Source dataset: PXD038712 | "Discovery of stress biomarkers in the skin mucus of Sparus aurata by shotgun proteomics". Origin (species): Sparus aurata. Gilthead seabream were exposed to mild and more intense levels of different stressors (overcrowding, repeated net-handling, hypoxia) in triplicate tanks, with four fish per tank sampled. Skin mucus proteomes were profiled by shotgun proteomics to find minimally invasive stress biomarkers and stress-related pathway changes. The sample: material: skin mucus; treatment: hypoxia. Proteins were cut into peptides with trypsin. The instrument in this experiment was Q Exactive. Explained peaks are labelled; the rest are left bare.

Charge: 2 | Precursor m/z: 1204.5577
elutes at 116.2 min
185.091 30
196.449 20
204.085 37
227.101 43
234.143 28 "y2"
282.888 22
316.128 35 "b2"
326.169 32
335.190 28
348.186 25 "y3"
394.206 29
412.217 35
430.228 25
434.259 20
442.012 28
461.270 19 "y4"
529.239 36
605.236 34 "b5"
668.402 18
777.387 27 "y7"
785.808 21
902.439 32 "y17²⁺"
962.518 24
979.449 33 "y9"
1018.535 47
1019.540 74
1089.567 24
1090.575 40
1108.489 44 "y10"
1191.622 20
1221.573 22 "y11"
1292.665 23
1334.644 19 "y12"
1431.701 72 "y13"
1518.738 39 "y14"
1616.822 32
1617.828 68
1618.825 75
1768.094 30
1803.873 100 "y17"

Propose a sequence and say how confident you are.
WETGMPSTSPIIESDC[Carbamidomethyl]GVLNSK (prob. 99%)

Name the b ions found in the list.
b2 and b5.

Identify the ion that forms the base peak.
The peak at m/z 1803.873 belongs to y17, i.e. the last 17 residues (PSTSPIIESDCGVLNSK), charge 1+.

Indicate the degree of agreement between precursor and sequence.
By calculation the m/z is 1204.5591, which means an error of -1.1 ppm.

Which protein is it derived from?
Lymphocyte antigen 75 (LY75, A0A671XYD7), residues 297 to 318.